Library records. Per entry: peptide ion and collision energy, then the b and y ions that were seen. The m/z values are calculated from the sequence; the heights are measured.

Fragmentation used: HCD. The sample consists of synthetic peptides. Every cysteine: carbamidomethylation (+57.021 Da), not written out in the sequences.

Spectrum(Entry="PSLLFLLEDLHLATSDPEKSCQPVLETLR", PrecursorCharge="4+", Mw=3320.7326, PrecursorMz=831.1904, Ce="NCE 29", mz_values=[175.119, 185.092, 288.203, 298.176, 316.192, 389.251, 411.260, 414.253, 478.282, 518.293, 558.329, 601.814, 631.377, 639.858, 665.861, 671.413, 696.400, 727.704, 730.446, 731.919, 736.391, 765.398, 778.909, 782.443, 784.497, 789.735, 803.741, 827.499, 836.422, 846.755, 879.938, 883.472, 884.450, 897.795, 913.539, 922.144, 930.462, 955.557, 965.981, 971.167, 996.520, 1008.862, 1022.523, 1028.566, 1046.557, 1075.567, 1091.052, 1115.588, 1141.650, 1147.594, 1202.620, 1205.108, 1248.128, 1269.629, 1278.709, 1326.171, 1330.715, 1382.713, 1556.810], intensity_values=[7, 55, 2, 100, 1, 10, 65, 12, 1, 9, 32, 2, 15, 27, 15, 21, 12, 9, 3, 9, 2, 16, 97, 3, 9, 2, 5, 58, 6, 13, 10, 13, 33, 1, 2, 31, 20, 9, 30, 49, 2, 20, 23, 10, 14, 11, 9, 7, 3, 2, 14, 4, 2, 6, 1, 5, 2, 1, 1], ion=["y1", "b2", "y2", "b3", "y5(2+)", "y3", "b4", "y7(2+)", "y8(2+)", "y4", "b5", "y10(2+)", "y5", "b11(2+)", "y11(2+)", "b6", "b12(2+)", "y19(3+)", "y6", "b13(2+)", "b20(3+)", "y20(3+)", "y13(2+)", "b14(2+)", "b7", "b21(3+)", "y21(3+)", "y7", "y14(2+)", "y22(3+)", "y15(2+)", "b16(2+)", "y23(3+)", "b24(3+)", "b8", "y24(3+)", "y16(2+)", "y8", "y17(2+)", "y25(3+)", "b18(2+)", "y26(3+)", "y18(2+)", "b9", "y27(3+)", "y28(3+)", "y19(2+)", "y9", "b10", "y20(2+)", "y10", "y21(2+)", "b22(2+)", "y22(2+)", "b11", "y23(2+)", "y11", "y24(2+)", "y13"])

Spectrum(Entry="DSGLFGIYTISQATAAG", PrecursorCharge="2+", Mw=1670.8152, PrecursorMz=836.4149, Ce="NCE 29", mz_values=[147.076, 218.114, 260.088, 373.172, 390.198, 520.240, 577.262, 605.289, 690.346, 853.409, 954.457, 1067.541], intensity_values=[29, 21, 48, 98, 14, 57, 47, 22, 100, 36, 22, 22], ion=["y2", "y3", "b3", "b4", "y5", "b5", "b6", "y7", "b7", "b8", "b9", "b10"])

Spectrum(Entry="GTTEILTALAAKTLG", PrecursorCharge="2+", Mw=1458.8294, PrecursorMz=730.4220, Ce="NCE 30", mz_values=[159.076, 189.123, 260.124, 290.171, 389.167, 418.266, 489.303, 502.251, 560.340, 615.335, 673.424, 716.383, 744.461, 787.420, 845.509, 900.504, 958.593, 971.541, 1042.578, 1071.677, 1200.720, 1271.721], intensity_values=[12, 46, 8, 18, 96, 81, 73, 73, 74, 21, 71, 13, 50, 19, 100, 16, 85, 14, 13, 20, 7, 51], ion=["b2", "y2", "b3", "y3", "b4", "y4", "y5", "b5", "y6", "b6", "y7", "b7", "y8", "b8", "y9", "b9", "y10", "b10", "b11", "y11", "y12", "b13"])

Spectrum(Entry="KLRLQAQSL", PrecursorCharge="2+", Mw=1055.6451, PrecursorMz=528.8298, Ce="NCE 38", mz_values=[132.102, 219.134, 355.737, 639.430, 710.467, 838.526], intensity_values=[100, 53, 19, 35, 51, 41], ion=["y1", "y2", "b6(2+)", "b5", "b6", "b7"])

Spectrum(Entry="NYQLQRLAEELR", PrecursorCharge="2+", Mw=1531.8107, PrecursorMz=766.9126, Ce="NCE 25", mz_values=[175.119, 278.114, 288.203, 406.172, 417.246, 507.788, 519.256, 546.288, 617.325, 623.315, 628.359, 647.315, 679.857, 709.891, 730.409, 803.416, 916.500, 987.537, 1116.580, 1245.622, 1358.706], intensity_values=[22, 3, 100, 8, 31, 2, 4, 3, 5, 8, 2, 2, 2, 2, 8, 5, 3, 4, 23, 62, 15], ion=["y1", "b2", "y2", "b3", "y3", "y8(2+)", "b4", "y4", "y5", "b10(2+)", "y10(2+)", "b5", "b11(2+)", "y11(2+)", "y6", "b6", "b7", "b8", "b9", "b10", "b11"])

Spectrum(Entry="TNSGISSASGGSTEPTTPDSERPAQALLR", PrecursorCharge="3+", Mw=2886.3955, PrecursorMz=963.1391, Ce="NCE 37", mz_values=[175.119, 216.098, 288.203, 303.130, 360.151, 401.287, 462.791, 472.324, 473.235, 560.267, 570.828, 600.383, 628.341, 676.868, 727.392, 768.473, 777.915, 826.442, 890.963, 924.574, 941.487, 985.003, 1013.514, 1042.024, 1085.540, 1121.059, 1140.648, 1164.575, 1208.091, 1264.633, 1293.144, 1352.728], intensity_values=[48, 35, 5, 13, 21, 4, 6, 4, 6, 2, 73, 3, 2, 25, 8, 37, 4, 100, 6, 5, 14, 8, 15, 36, 53, 25, 15, 21, 46, 4, 4, 4], ion=["y1", "b2", "y2", "b3", "b4", "y3", "y8(2+)", "y4", "b5", "b6", "y10(2+)", "y5", "y11(2+)", "y12(2+)", "y13(2+)", "y7", "y14(2+)", "y15(2+)", "y16(2+)", "y8", "y17(2+)", "y18(2+)", "y19(2+)", "y20(2+)", "y21(2+)", "y22(2+)", "y10", "y23(2+)", "y24(2+)", "y25(2+)", "y26(2+)", "y12"])

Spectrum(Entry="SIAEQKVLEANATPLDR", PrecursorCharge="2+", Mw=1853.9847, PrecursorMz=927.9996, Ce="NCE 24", mz_values=[175.119, 201.123, 272.160, 290.146, 401.203, 500.283, 529.262, 601.330, 657.357, 663.872, 672.367, 727.902, 756.425, 783.430, 786.410, 792.423, 827.942, 857.448, 869.509, 884.484, 986.490, 998.552, 1069.589, 1099.574, 1183.632, 1198.643, 1254.669, 1326.738, 1355.717, 1454.796, 1583.839, 1680.880], intensity_values=[46, 11, 12, 6, 19, 100, 28, 32, 24, 15, 17, 33, 83, 5, 38, 17, 50, 68, 42, 3, 67, 29, 12, 92, 8, 76, 10, 26, 25, 10, 3, 16], ion=["y1", "b2", "b3", "y2", "b4", "y4", "b5", "y5", "b6", "y12(2+)", "y6", "y13(2+)", "b7", "b15(2+)", "y7", "y14(2+)", "y15(2+)", "y8", "b8", "y16(2+)", "y9", "b9", "b10", "y10", "b11", "y11", "b12", "y12", "b13", "y13", "y14", "b16"])

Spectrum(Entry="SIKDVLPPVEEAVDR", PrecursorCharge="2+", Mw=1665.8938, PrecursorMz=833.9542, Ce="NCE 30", mz_values=[175.119, 201.123, 329.218, 444.245, 506.259, 543.314, 589.294, 656.398, 718.337, 733.896, 914.458, 1011.511, 1124.595, 1223.663, 1338.690], intensity_values=[4, 1, 1, 12, 5, 14, 1, 21, 1, 9, 6, 100, 19, 6, 8], ion=["y1", "b2", "b3", "b4", "y9(2+)", "b5", "y5", "b6", "y6", "y13(2+)", "y8", "y9", "y10", "y11", "y12"])

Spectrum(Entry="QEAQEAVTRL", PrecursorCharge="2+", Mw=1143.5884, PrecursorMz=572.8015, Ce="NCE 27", mz_values=[132.102, 258.108, 288.203, 329.146, 389.251, 408.732, 444.251, 457.204, 488.319, 507.254, 559.356, 586.247, 657.284, 688.399, 816.457, 887.495, 1016.537], intensity_values=[2, 40, 13, 46, 53, 7, 4, 4, 55, 22, 100, 3, 2, 97, 44, 89, 12], ion=["y1", "b2", "y2", "b3", "y3", "y7(2+)", "y8(2+)", "b4", "y4", "b9(2+)", "y5", "b5", "b6", "y6", "y7", "y8", "y9"])

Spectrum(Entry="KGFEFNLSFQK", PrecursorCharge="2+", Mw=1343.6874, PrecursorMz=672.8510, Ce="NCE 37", mz_values=[147.113, 186.124, 275.171, 333.192, 362.177, 422.240, 462.235, 509.272, 609.303, 622.356, 723.346, 736.399, 836.430, 883.467, 923.462, 1012.510, 1070.531, 1159.578, 1216.600], intensity_values=[100, 18, 33, 16, 3, 37, 32, 55, 25, 22, 38, 17, 31, 21, 28, 11, 12, 6, 26], ion=["y1", "b2", "y2", "b3", "b6(2+)", "y3", "b4", "y4", "b5", "y5", "b6", "y6", "b7", "y7", "b8", "y8", "b9", "y9", "y10"])

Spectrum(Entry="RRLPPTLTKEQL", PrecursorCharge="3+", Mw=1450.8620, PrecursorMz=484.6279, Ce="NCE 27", mz_values=[132.102, 260.160, 417.769, 468.293, 513.795, 532.340, 596.862, 618.346, 660.891, 1026.583], intensity_values=[28, 16, 23, 88, 14, 82, 100, 10, 17, 6], ion=["y1", "y2", "b7(2+)", "b8(2+)", "y9(2+)", "b9(2+)", "b10(2+)", "y5", "b11(2+)", "y9"])

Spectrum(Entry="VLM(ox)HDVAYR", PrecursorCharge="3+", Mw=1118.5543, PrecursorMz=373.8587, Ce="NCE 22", mz_values=[169.595, 175.119, 205.113, 213.160, 249.131, 254.648, 306.644, 312.161, 338.182, 356.178, 360.195, 380.690, 391.697, 409.219, 454.208, 497.254, 508.288, 510.750, 612.281, 623.315, 711.349, 760.374, 782.387, 907.409], intensity_values=[1, 3, 1, 7, 1, 1, 5, 1, 7, 1, 1, 26, 1, 20, 84, 1, 9, 100, 4, 11, 1, 13, 1, 1], ion=["y2(2+)", "y1", "y3(2+)", "b2", "b4(2+)", "y4(2+)", "b5(2+)", "y5(2+)", "y2", "b6(2+)", "b3", "y6(2+)", "b7(2+)", "y3", "y7(2+)", "b4", "y4", "y8(2+)", "b5", "y5", "b6", "y6", "b7", "y7"])